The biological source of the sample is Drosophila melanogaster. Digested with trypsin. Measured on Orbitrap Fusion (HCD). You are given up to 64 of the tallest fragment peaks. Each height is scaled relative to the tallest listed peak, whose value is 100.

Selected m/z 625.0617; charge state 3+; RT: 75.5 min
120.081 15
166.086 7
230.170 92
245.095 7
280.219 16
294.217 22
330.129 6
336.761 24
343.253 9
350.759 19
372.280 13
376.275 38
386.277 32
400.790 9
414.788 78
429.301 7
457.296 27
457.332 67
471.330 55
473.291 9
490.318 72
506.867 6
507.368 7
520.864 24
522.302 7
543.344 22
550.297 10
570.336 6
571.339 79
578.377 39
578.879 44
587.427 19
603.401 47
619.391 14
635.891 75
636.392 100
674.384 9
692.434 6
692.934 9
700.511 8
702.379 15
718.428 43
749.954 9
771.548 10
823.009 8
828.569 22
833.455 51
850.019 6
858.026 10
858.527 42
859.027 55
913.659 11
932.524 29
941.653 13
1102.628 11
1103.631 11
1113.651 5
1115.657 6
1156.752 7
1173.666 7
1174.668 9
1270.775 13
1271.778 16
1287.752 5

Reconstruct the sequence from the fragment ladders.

The precursor's neutral mass is 1872.163 Da, given m/z 625.0617 and charge 3+.

y ions in order from the C-terminus, measured from water plus a proton (19.018):
y1 376.275: +357.257 = K(+229.16)
y2 490.318: +114.043 = N
y3 603.401: +113.083 = L/I
y4 718.428: +115.027 = D
y5 833.455: +115.027 = D
y6 932.524: +99.069 = V
y8 1102.628: +170.104 = tentatively A + V, or G + L/I, order unknown
y9 1173.666: +71.038 = A
The gap from the last y ion to the whole peptide (MH+) is 699.50, which corresponds to tentatively K(+229.16) + L/I, after taking off the terminal +229.16, order unknown

From the N-terminus, the b series, with one proton (1.007) as its origin:
b1 587.427: +586.420 = K(+229.16) with the terminal +229.16
b2 700.511: +113.084 = L/I
b3 771.548: +71.037 = A
b4 828.569: +57.021 = G
b5 941.653: +113.084 = L/I
b 1270.775: +329.122 = a stretch that the mass alone does not identify
Last b ion to whole peptide (MH+, less water): 584.38 = a stretch that the mass alone does not identify

The spectrum matches (+229.16)-K(+229.16)IAGIVDDINK(+229.16), whose calculated mass is 1872.165 Da. Telling L from I takes more than these masses.

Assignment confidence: 99%
Identified fragments:
636.392: b(8)^2+ isotope
230.170: whole tag
414.788: b(4)^2+
635.891: b(8)^2+
490.318: y(2)
471.330: b(5)^2+
833.455: y(5)
603.401: y(3)
578.879: b(7)^2+ isotope
718.428: y(4)
578.377: b(7)^2+
376.275: y(1)
386.277: b(3)^2+
932.524: y(6)
520.864: b(6)^2+
828.569: b(4)
294.217: b(1)^2+
587.427: b(1)
350.759: b(2)^2+
1271.778: b(8) isotope
619.391: precursor-NH3^3+
941.653: b(5)
1270.775: b(8)
1103.631: y(8) isotope
913.659: a(5)
1102.628: y(8)
771.548: b(3)
1174.668: y(9) isotope
692.934: b(9)^2+ isotope
473.291: y(2)-NH3
700.511: b(2)
1173.666: y(9)
692.434: b(9)^2+
330.129: internal VDD